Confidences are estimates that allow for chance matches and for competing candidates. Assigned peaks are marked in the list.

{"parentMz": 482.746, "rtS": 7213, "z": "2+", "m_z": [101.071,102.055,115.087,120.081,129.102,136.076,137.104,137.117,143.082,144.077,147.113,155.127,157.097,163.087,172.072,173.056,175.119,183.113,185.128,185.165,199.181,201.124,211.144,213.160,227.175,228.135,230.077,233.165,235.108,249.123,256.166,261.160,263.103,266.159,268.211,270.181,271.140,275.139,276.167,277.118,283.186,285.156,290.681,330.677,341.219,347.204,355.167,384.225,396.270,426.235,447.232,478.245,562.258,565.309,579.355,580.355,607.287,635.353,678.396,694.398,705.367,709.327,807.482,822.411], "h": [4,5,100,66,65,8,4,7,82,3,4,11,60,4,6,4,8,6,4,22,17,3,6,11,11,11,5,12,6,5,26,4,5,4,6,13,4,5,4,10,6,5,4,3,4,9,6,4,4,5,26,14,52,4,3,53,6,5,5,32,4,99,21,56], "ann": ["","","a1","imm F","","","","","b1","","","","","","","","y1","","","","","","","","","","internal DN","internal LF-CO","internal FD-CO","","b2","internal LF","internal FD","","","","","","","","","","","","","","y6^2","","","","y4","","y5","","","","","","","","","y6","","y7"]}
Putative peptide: (+43.01)-VLFDNTGR (0.98)
Modified residues: carbamylation on the N-terminus
Theoretical neutral mass: 963.4774 Da
Share of listed intensity explained: 52%
Bonds covered: 5 of 7
Protein match: AP-1 complex subunit mu-1 (AP1M1, Q9BXS5)
Residues: 218-225
Taxon: Homo sapiens
Residues the ladder does not order: N5-G7

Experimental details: This one is from Homo sapiens. Sample conditions: material: cells; strain: 143B.TK- and its rho0 derivative (mixed); method: SILAC labelling, Q Exactive; silac mix: rho0 cells versus parental 143B.TK- cells. Digestion was done with trypsin. The experiment used HCD for fragmentation.